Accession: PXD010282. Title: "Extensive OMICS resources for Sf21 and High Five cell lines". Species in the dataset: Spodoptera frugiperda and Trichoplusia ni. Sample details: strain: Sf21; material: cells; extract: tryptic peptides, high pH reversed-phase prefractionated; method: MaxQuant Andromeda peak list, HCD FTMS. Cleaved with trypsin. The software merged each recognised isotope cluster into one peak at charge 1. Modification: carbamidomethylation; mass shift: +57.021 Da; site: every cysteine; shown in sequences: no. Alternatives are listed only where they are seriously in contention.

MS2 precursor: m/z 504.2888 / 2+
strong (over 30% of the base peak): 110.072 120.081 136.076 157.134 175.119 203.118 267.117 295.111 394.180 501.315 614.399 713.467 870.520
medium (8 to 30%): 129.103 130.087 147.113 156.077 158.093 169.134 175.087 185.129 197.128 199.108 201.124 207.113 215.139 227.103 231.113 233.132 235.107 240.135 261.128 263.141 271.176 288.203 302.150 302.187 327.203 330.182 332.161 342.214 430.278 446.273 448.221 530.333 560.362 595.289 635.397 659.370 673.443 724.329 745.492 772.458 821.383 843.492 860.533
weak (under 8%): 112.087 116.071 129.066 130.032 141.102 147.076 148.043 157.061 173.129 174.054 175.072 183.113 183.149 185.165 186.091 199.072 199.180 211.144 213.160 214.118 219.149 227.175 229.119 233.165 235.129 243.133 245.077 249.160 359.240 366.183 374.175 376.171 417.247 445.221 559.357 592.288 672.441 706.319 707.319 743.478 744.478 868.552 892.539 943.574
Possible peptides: {"M(ox)FVLAAALR": "99%"}
Elemental formula: C46H78N12O11S
Theoretical neutral mass: 1006.5634 Da
Mass error: -0.3 ppm
Intensity explained: 48%
Bond coverage: 8 of 8
Residues whose order the peaks leave open: none
Ion assignments:
ion	m/z
imm. R-NH3	112.087
imm. F	120.081
internal-LA-CO	157.134
y1-NH3	158.093
y1	175.119
internal-LA	185.129
internal-VL-CO	185.165
internal-VL	213.160
internal-AAA	214.118
b2-CH4SO	231.113
a2	267.117
y2-NH3	271.176
y2	288.203
b2	295.111
internal-LAAA	327.203
b3-CH4SO	330.182
y3-NH3	342.214
y3	359.240
a3	366.183
b3-H2O	376.171
b3	394.180
y4	430.278
y5	501.315
y6	614.399
y7	713.467
y8	860.533